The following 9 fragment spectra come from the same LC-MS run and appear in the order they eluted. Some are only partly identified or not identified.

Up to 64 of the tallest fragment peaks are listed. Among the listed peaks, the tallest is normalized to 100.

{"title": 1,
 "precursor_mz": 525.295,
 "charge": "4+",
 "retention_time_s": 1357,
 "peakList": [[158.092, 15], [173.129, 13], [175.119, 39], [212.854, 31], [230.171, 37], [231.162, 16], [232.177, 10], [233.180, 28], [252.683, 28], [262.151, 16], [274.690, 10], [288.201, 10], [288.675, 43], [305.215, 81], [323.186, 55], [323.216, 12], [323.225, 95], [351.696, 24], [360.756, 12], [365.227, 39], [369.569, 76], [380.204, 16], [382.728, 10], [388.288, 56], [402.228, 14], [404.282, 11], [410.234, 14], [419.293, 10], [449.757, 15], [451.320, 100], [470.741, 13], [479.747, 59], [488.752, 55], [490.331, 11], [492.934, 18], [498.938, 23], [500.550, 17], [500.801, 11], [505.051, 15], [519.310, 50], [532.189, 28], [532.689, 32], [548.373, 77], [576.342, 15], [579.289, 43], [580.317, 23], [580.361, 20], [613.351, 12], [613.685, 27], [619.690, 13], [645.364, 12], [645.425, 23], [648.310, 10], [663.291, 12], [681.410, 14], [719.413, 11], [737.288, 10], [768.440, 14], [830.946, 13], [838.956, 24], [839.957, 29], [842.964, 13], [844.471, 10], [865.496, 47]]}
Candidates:
#1 (+304.21)-RDS(+79.97)GK(+304.21)PSTEK(+304.21) selected as M+1 (prob. 0.99)
Assignments: 231.162 = b1++, 288.675 = b2++, 305.215 = tag ion, 323.186 = b3-H3PO4++, 351.696 = b4-H3PO4++, 451.320 = y1, 500.550 = p-H3PO4++++, 500.801 = p-H3PO4++++ iso1, 576.342 = b2, 580.361 = y2, 645.364 = b3-H3PO4, 681.410 = y3, 768.440 = y4, 865.496 = y5

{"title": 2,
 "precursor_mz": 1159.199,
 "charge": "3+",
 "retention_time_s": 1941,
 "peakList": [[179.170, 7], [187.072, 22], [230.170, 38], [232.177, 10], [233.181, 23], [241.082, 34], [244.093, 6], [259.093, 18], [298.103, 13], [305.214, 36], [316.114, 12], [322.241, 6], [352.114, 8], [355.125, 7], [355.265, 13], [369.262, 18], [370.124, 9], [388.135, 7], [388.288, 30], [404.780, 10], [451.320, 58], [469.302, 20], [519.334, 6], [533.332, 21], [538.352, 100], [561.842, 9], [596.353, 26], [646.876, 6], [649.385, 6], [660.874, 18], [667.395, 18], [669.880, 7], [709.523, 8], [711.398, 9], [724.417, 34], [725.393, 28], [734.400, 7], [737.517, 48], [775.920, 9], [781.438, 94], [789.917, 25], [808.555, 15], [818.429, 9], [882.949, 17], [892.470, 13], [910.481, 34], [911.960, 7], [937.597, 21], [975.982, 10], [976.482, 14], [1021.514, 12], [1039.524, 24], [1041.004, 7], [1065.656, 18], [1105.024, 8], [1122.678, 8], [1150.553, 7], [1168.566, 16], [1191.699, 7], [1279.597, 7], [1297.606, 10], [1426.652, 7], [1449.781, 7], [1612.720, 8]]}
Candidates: unknown

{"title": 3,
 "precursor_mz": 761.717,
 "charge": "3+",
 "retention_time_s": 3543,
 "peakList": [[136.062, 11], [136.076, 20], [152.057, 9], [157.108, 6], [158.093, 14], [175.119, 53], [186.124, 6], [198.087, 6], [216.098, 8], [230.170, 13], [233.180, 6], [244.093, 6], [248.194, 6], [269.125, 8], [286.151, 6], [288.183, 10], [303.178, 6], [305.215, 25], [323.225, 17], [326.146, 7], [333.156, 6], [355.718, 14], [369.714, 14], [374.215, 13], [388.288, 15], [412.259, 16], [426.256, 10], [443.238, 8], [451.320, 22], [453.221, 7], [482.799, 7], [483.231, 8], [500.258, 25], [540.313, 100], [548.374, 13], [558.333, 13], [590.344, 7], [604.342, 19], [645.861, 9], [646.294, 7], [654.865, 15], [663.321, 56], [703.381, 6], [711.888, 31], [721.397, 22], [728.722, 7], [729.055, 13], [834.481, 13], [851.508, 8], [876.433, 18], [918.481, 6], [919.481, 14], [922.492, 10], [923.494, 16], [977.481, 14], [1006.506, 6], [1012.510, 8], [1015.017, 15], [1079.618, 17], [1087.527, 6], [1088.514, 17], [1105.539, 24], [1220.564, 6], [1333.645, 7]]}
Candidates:
#1 (+304.21)-RNYILDQTNVYGS(+79.97)AQR selected as M+1 (prob. 0.99)
Assignments: 136.076 = Y immonium, 157.108 = y1-H2O, 158.093 = y1-NH3, 175.119 = y1, 198.087 = int. TN-H2O, 216.098 = int. TN, 244.093 = int. DQ, 286.151 = y2-NH3, 288.183 = b2++, 303.178 = y2, 305.215 = tag ion, 369.714 = b3++, 374.215 = y3, 426.256 = b4++, 443.238 = y4-H3PO4, 482.799 = b5++, 500.258 = y5-H3PO4, 540.313 = b6++, 558.333 = b2-NH3, 604.342 = b7++, 645.861 = b8-H2O++, 654.865 = b8++, 663.321 = y6-H3PO4, 703.381 = b9-NH3++, 711.888 = b9++, 721.397 = b3-NH3, 728.722 = p-H3PO4+++, 729.055 = p-H3PO4+++ iso1, 834.481 = b4-NH3, 851.508 = b4, 876.433 = y8-H3PO4, 977.481 = y9-H3PO4, 1079.618 = b6, 1105.539 = y10-H3PO4, 1220.564 = y11-H3PO4, 1333.645 = y12-H3PO4

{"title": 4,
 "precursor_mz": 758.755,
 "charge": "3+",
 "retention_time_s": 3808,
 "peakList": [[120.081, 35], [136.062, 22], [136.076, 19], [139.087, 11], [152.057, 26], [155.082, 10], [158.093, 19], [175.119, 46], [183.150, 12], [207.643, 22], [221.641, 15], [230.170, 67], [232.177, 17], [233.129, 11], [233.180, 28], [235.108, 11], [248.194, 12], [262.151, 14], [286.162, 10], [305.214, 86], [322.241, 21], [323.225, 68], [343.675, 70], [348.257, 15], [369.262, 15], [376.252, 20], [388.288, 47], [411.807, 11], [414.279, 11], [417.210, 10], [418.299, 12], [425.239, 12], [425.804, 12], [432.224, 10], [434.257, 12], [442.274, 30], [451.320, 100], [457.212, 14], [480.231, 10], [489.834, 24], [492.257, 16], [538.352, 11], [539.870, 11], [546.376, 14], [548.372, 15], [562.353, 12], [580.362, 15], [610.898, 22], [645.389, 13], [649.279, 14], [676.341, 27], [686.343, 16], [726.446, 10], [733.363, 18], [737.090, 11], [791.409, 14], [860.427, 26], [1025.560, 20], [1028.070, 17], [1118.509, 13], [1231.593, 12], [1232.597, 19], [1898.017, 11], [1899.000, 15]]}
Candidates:
#1 (+304.21)-K(+304.21)LQLEETM(+15.99)PSPYGR selected as M+1 (prob. 0.99)
Assignments: 136.076 = Y immonium, 158.093 = y1-NH3, 175.119 = y1, 305.214 = tag ion, 369.262 = b1++, 425.804 = b2++, 489.834 = b3++, 492.257 = y4, 546.376 = b4++, 610.898 = b5++, 676.341 = y6, 737.090 = p-CH4SO+++, 860.427 = y8-CH4SO, 1118.509 = y10-CH4SO, 1231.593 = y11-CH4SO, 1232.597 = y11-CH4SO iso1

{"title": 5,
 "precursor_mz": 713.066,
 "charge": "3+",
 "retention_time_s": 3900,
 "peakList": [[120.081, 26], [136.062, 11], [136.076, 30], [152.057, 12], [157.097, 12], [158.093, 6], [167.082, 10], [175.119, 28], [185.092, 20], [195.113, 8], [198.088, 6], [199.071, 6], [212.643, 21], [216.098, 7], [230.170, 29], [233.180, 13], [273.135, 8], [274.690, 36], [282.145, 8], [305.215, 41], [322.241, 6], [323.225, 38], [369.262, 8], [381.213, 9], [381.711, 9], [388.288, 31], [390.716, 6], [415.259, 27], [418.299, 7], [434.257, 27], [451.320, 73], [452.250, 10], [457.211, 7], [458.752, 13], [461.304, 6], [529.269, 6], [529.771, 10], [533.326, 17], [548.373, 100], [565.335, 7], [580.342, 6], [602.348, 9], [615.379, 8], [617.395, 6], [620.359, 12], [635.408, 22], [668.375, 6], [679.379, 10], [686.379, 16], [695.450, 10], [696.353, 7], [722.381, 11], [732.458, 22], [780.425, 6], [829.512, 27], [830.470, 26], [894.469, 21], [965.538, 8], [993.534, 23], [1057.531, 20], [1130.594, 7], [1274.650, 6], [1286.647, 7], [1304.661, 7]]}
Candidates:
#1 (+304.21)-K(+304.21)MS(+79.97)QPGSPSPK(+304.21) selected as M+1 (prob. 0.35)
#2 (+304.21)-K(+304.21)MSQPGS(+79.97)PSPK(+304.21) selected as M+1 (prob. 0.15)
The fragments leave the site open.
Assignments under the best match: 274.690 = y2++, 282.145 = int. PSP, 305.215 = tag ion, 369.262 = b1++, 451.320 = y1, 533.326 = b4-H3PO4++, 548.373 = y2, 617.395 = y3-H2O, 635.408 = y3, 732.458 = y4

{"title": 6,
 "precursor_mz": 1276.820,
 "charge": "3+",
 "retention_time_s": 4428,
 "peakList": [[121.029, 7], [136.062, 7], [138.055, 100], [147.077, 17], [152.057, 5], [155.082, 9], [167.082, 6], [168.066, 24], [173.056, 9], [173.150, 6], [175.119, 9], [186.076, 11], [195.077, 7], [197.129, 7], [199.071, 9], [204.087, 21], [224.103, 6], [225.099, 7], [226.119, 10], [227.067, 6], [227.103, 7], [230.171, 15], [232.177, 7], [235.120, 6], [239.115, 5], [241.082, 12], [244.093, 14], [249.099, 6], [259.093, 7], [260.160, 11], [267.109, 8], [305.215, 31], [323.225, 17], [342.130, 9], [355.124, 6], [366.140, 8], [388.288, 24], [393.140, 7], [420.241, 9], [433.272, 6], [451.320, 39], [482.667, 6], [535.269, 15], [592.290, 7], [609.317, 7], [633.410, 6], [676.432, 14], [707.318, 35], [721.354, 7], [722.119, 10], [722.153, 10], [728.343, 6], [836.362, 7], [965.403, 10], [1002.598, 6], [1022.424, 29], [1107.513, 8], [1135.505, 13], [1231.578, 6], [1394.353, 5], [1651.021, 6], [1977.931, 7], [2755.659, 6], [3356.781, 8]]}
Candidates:
#1 (+304.21)-DDGDEEGLLT(+79.97)HS(+79.97)EEELEHS(+79.97)QDTDAEDGALQ (prob. 0.35)
#2 (+304.21)-DDGDEEGLLT(+79.97)HSEEELEHS(+79.97)QDT(+79.97)DAEDGALQ (prob. 0.20)
#3 (+304.21)-DDGDEEGLLT(+79.97)HS(+79.97)EEELEHSQDT(+79.97)DAEDGALQ (prob. 0.15)
#4 (+304.21)-DDGDEEGLLTHS(+79.97)EEELEHS(+79.97)QDT(+79.97)DAEDGALQ (prob. 0.15)
The fragments leave the site open.
Assignments under the best match: 147.077 = y1, 260.160 = y2, 305.215 = tag ion, 420.241 = b1, 535.269 = b2, 592.290 = b3, 707.318 = b4, 836.362 = b5, 965.403 = b6, 1022.424 = b7, 1107.513 = a8, 1135.505 = b8

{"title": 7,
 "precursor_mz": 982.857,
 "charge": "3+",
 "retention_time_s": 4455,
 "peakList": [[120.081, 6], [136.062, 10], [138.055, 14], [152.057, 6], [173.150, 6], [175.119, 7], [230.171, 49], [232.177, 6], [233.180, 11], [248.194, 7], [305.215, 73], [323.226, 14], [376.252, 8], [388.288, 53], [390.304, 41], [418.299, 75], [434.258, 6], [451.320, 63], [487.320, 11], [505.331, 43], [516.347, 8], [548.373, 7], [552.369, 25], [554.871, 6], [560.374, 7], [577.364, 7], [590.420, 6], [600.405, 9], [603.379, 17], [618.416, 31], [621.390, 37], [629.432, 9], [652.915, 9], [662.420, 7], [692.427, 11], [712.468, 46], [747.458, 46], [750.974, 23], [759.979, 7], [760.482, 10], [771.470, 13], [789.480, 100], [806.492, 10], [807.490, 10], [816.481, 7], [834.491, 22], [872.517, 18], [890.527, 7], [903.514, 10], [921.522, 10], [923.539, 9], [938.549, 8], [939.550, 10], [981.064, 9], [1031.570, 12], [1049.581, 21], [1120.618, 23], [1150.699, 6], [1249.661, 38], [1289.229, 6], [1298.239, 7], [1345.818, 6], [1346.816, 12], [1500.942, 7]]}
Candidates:
#1 (+304.21)-ISLESSQAEPVK(+304.21)T(+79.97)PAS(+79.97)TK(+304.21) selected as M+1 (prob. 0.95)
Assignments: 305.215 = tag ion, 390.304 = a1, 418.299 = b1, 451.320 = y1, 487.320 = b2-H2O, 505.331 = b2, 552.369 = y2, 590.420 = a3, 600.405 = b3-H2O, 618.416 = b3, 621.390 = y3-H3PO4, 629.432 = int. PVK(+304.21), 692.427 = y4-H3PO4, 747.458 = b4, 789.480 = y5-H3PO4, 806.492 = a5, 807.490 = a5 iso1, 816.481 = b5-H2O, 834.491 = b5, 903.514 = b6-H2O, 921.522 = b6, 939.550 = b12++, 981.064 = b13-H3PO4++, 1031.570 = b7-H2O, 1049.581 = b7, 1120.618 = b8, 1249.661 = b9

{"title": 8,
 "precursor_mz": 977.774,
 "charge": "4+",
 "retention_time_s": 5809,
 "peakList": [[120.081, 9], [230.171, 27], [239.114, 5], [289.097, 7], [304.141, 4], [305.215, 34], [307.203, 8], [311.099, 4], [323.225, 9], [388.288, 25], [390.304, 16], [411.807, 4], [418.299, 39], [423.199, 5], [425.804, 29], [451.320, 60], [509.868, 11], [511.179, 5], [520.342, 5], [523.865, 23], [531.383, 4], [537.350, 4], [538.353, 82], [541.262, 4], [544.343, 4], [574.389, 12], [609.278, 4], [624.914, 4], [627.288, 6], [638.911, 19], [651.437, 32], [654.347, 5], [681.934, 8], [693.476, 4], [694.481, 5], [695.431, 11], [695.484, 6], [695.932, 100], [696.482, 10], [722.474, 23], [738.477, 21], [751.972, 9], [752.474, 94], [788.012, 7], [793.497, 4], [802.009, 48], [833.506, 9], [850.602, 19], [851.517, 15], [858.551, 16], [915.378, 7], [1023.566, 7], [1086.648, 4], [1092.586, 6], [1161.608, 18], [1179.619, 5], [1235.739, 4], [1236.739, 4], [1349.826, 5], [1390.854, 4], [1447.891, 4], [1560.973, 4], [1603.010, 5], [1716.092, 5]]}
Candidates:
#1 (+304.21)-IK(+304.21)PVTENLVLPSHTGFC(+57.02)QSS(+79.97)GDEALSK(+304.21) selected as M+1 (prob. 0.70)
#2 (+304.21)-IK(+304.21)PVTENLVLPSHTGFC(+57.02)QS(+79.97)SGDEALSK(+304.21) selected as M+1 (prob. 0.20)
The fragments leave the site open.
Assignments under the best match: 120.081 = F immonium, 239.114 = int. HT, 289.097 = int. C(+57.02)Q, 305.215 = tag ion, 390.304 = a1, 418.299 = b1, 423.199 = int. PSHT, 425.804 = b2++, 451.320 = y1, 520.342 = y2-H2O, 523.865 = b4++, 538.353 = y2, 541.262 = int. PVTEN, 574.389 = b5++, 627.288 = int. PSHTGF, 638.911 = b6++, 651.437 = y3, 654.347 = y10-H3PO4++, 695.932 = b7++, 722.474 = y4, 752.474 = b8++, 793.497 = b9-NH3++, 802.009 = b9++, 833.506 = y5-H2O, 850.602 = b2, 851.517 = y5, 858.551 = b10++, 1023.566 = y7, 1092.586 = y8-H3PO4, 1179.619 = y9-H3PO4, 1390.854 = b7, 1603.010 = b9, 1716.092 = b10

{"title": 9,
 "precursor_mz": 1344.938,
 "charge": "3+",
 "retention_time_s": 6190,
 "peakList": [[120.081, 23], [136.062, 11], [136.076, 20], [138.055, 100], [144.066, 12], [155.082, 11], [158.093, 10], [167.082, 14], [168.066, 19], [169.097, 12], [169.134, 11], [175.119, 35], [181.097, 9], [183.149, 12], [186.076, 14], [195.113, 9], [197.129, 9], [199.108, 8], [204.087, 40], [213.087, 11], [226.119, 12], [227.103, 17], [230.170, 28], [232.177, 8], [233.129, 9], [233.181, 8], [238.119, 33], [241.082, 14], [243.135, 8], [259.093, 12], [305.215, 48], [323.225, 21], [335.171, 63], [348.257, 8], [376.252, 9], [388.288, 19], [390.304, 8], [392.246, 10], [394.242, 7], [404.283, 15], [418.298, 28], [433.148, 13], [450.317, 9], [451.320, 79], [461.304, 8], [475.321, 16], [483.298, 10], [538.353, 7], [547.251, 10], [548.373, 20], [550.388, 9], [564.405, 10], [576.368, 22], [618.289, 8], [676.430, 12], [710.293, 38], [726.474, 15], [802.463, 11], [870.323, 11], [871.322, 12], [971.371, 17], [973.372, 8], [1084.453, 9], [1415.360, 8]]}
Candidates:
#1 (+304.21)-LGTPEAN(+0.98)GQEENDLPPGT(+79.97)PDAFAQLLTC(+57.02)PYC(+57.02)DR selected as M+1 (prob. 0.60)
#2 (+304.21)-LGTPEANGQEEN(+0.98)DLPPGT(+79.97)PDAFAQLLTC(+57.02)PYC(+57.02)DR selected as M+1 (prob. 0.20)
Assignments under the best match: 120.081 = F immonium, 136.076 = Y immonium, 158.093 = y1-NH3, 175.119 = y1, 305.215 = tag ion, 390.304 = a1, 418.298 = b1, 433.148 = y3-NH3, 475.321 = b2, 548.373 = a3, 576.368 = b3, 710.293 = y5, 802.463 = b5, 870.323 = y6, 871.322 = y6 iso1, 971.371 = y7, 1084.453 = y8

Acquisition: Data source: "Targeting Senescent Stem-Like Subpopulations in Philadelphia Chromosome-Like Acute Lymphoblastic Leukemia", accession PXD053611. Sampled organism(s): Mus musculus. The study looks for mechanisms of therapeutic escape in CRLF2-rearranged Ph-like acute lymphoblastic leukemia patient-derived xenografts treated in vivo with the JAK inhibitor ruxolitinib. Leukemia cells harvested at five treatment timepoints from two xenograft models were combined in one TMT16 phosphoproteomics pool. The pool was fractionated, and each run is one fraction. Sample conditions: run type: fraction series; material: leukemia cells from xenograft; health: CRLF2-rearranged Ph-like B-cell acute lymphoblastic leukemia; treatment: ruxolitinib in vivo; extract: TiO2 phosphopeptide enrichment; mixed channels: ruxolitinib 0, 3, 7, 28, 56 days in two xenograft models; fraction: 12. The sample was digested using trypsin. Run on Q Exactive HF, fragmented with HCD.